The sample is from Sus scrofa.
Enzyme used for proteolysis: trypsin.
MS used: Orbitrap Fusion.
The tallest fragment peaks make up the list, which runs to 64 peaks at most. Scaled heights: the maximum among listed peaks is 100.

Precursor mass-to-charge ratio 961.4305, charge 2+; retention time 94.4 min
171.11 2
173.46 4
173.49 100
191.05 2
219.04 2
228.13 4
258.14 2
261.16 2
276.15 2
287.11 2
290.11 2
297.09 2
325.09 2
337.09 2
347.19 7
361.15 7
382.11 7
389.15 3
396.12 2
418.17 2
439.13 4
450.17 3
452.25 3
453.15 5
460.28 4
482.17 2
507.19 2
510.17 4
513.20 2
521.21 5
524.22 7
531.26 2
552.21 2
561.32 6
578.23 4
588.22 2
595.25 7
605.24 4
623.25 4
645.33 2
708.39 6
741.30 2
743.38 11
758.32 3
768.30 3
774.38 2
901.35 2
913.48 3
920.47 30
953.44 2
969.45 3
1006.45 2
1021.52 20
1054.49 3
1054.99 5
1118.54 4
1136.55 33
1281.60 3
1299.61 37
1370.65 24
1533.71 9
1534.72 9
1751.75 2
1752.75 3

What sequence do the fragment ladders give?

Neutral precursor mass: 1920.846 Da, from m/z 961.4305 at charge 2+.

y series, read from the C-terminus, starting from water plus a proton (19.018):
y2 276.15: +257.13 = a gap consistent with A + W, or E + K, or R + T
y3 347.19: +71.04 = A
y4 460.28: +113.09 = L/I
y5 561.32: +101.04 = T
y6 708.39: +147.07 = F
y8 920.47: +212.08 = a gap consistent with D + P
y9 1021.52: +101.05 = T
y10 1136.55: +115.03 = D
y11 1299.61: +163.06 = Y
y12 1370.65: +71.04 = A
y13 1533.71: +163.06 = Y
y15 1751.75: +218.04 = a gap consistent with C(+58.01) + G
Last y -> MH+ (whole peptide): 170.10 = a gap consistent with A + V, or G + L/I

b ladder (N-terminus first), start = proton (1.007):
b2 171.11: +170.10 = a gap consistent with A + V, or G + L/I
b3 228.13: +57.02 = G
b4 389.15: +161.02 = C(+58.01)
b5 552.21: +163.06 = Y
b6 623.25: +71.04 = A
b8 901.35: +278.10 = a gap consistent with D + Y, or F + M

So far the sequence reads {170.10}GC[Carboxymethyl]YAYDT{212.08}FTLA{257.13}, with masses in place of the unread parts. Each L may be isoleucine.

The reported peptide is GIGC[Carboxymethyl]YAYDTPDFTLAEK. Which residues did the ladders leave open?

The gap of 170.10 is GI, calculated 170.106.
The gap of 212.08 is PD, calculated 212.080.
The gap of 257.13 is EK, calculated 257.138.
Total: 1920.845 Da calculated, 1920.846 Da from the precursor.

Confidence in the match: near certain, 99%
Fragment annotation: y2 +EK at 276.15; y3 +A at 347.19; y4 +L at 460.28; y5 +T at 561.32; y6 +F at 708.39; y8 +PD at 920.47; y9 +T at 1021.52; y10 +D at 1136.55; y11 +Y at 1299.61; y12 +A at 1370.65; y13 +Y at 1533.71; y15 +GC[Carboxymethyl] at 1751.75; b2 +GI at 171.11; b3 +G at 228.13; b4 +C[Carboxymethyl] at 389.15; b5 +Y at 552.21; b6 +A at 623.25; b8 +YD at 901.35; y2-H2O at 258.14; y10-H2O at 1118.54; y11-H2O at 1281.60; b6-H2O at 605.24; b7-H2O at 768.30; a4 at 361.15; a5 at 524.22; a6 at 595.25; internal GC[Carboxymethyl]-CO at 191.05; internal GC[Carboxymethyl] at 219.04; internal C[Carboxymethyl]Y-CO at 297.09; internal C[Carboxymethyl]Y at 325.09; internal GC[Carboxymethyl]Y at 382.11; internal C[Carboxymethyl]YA at 396.12; internal GC[Carboxymethyl]YA at 453.15; internal YAYD at 513.20; internal PDFTLA at 645.33; y13 iso1 at 1534.72; y15 iso1 at 1752.75